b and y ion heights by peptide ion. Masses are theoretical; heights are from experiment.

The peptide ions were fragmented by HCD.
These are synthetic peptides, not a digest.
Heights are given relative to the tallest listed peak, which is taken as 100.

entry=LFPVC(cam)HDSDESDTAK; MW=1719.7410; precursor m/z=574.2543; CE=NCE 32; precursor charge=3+
     mass         I       ion
-----------------------------
  730.802       100     y13^2
  632.741        41     y11^2
  682.275        15     y12^2
  261.160        15        b2
  319.198        12        y3
  967.385        12        y9
 1104.444        11       y10
  147.113        11        y1
  552.726         9     y10^2
  852.358         9        y8
  521.257         8        y5
 1264.475         7       y11
  650.299         7        y6
  218.150         6        y2
  765.326         5        y7
  804.336         4     y14^2
  434.225         1        y4
 1363.543         1       y12

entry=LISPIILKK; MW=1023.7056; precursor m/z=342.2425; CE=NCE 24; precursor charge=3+
     mass         I       ion
-----------------------------
  399.776       100      y7^2
  356.260        67      y6^2
  501.376        31        y4
  711.513        25        y6
  614.460        23        y5
  388.292        19        y3
  227.175        15        b2
  456.318        11      y8^2
  411.260         9        b4
  147.113         9        y1
  275.208         8        y2
  798.545         8        y7
  524.344         6        b5
  307.734         3      y5^2
  314.207         3        b3
  251.192         2      y4^2
  194.650         1      y3^2

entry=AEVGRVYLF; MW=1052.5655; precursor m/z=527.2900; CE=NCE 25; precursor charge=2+
     mass         I       ion
-----------------------------
  853.493       100        y7
  888.494        94        b8
  775.410        78        b7
  166.086        71        y1
  201.087        65        b2
  754.425        50        y6
  279.170        28        y2
  612.346        15        b6
  388.208        13      b7^2
  444.751        13      b8^2
  427.250        12      y7^2
  513.278         6        b5
  300.155         5        b3
  982.536         3        y8
  442.234         2        y3
  697.403         2        y5
  491.771         1      y8^2
  306.677         1      b6^2
  357.177         1        b4

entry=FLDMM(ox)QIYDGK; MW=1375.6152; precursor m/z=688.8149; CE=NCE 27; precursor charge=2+
     mass         I       ion
-----------------------------
 1116.470       100        y9
  482.225        35        y4
  261.160        32        b2
  376.187        31        b3
  870.403        24        y7
 1001.443        24        y8
  204.134        22        y2
  319.161        20        y3
  723.367        14        y6
  595.309        13        y5
  615.281        11     y10^2
 1229.554         9       y10
  501.225         8      y8^2
  782.321         7        b6
  558.739         5      y9^2
  895.405         5        b7
  654.263         4        b5
  147.113         4        y1
  435.705         4      y7^2
 1173.495         2        b9
 1058.469         1        b8
  507.227         1        b4

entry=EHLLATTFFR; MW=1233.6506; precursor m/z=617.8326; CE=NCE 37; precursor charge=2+
     mass         I       ion
-----------------------------
  267.109       100        b2
  855.472        65        y7
  968.556        53        y8
  380.193        50        b3
  742.388        46        y6
  671.351        17        y5
  175.119        16        y1
  570.303         7        y4
  322.187         4        y2
  469.256         4        y3
  553.311         4      y9^2
  493.277         2        b4
  564.314         1        b5
  766.409         1        b7
  665.362         1        b6
 1105.615         1        y9

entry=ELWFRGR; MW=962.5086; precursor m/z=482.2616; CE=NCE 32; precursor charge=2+
     mass         I       ion
-----------------------------
  417.740       100      y6^2
  361.198        34      y5^2
  175.119        28        y1
  232.140        27        y2
  721.389        23        y5
  535.310        16        y4
  243.134        14        b2
  789.404         9        b6
  268.159         5      y4^2
  732.383         4        b5

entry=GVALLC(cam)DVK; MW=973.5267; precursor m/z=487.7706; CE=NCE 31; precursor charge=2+
     mass         I       ion
-----------------------------
  818.444       100        y7
  634.323        89        y5
  157.097        57        b2
  228.134        48        b3
  747.407        45        y6
  521.239        40        y4
  246.181        21        y2
  361.208        10        y3
  147.113         8        y1
  341.218         7        b4
  374.207         4      y6^2
  317.665         4      y5^2
  409.726         2      y7^2
  454.302         1        b5

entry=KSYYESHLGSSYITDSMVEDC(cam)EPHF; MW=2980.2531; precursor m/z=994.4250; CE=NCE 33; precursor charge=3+
     mass         I       ion
-----------------------------
  400.198       100        y3
  933.341        47        y7
  303.145        39        y2
 1032.409        36        y8
  804.298        20        y6
  758.359        19     b13^2
  895.394        16        b7
  166.086        16        y1
 1402.627        15       b12
  689.271        15        y5
  701.817        15     b12^2
  866.397        14     b15^2
  448.201        13      b7^2
 1008.479        13        b8
  533.254        12      b9^2
 1163.450        12        y9
  620.286        10     b11^2

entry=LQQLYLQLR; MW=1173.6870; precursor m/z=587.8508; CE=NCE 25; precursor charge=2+
     mass         I       ion
-----------------------------
  933.552       100        y7
  242.150        51        b2
  692.409        38        y5
  805.493        33        y6
  370.208        20        b3
  529.346        19        y4
  416.262        10        y3
  531.309         8      y8^2
  483.293         7        b4
  467.279         7      y7^2
  288.203         5        y2
  175.119         4        y1
  646.356         3        b5
  759.440         2        b6
  887.499         1        b7
 1061.610         1        y8
 1000.583         1        b8
  346.708         1      y5^2

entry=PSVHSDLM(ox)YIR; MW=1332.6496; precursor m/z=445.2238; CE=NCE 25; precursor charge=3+
     mass         I       ion
-----------------------------
  451.266       100        y3
  312.143        76      b6^2
  618.806        70     y10^2
  598.302        46        y4
  525.755        36      y8^2
  623.278        36        b6
  368.685        29      b7^2
  442.203        23      b8^2
  736.362        22        b7
  711.386        21        y5
  913.445        21        y7
  288.203        20        y2
  211.113        19      b4^2
  175.119        19        y1
  356.197        18      y5^2
  421.219        14        b4
  575.290        10      y9^2
  254.629         9      b5^2
  826.413         9        y6
  299.655         8      y4^2
  185.092         4        b2
  457.226         3      y7^2
  883.398         3        b8
  284.160         3        b3
  580.276         3     b10^2
  226.137         2      y3^2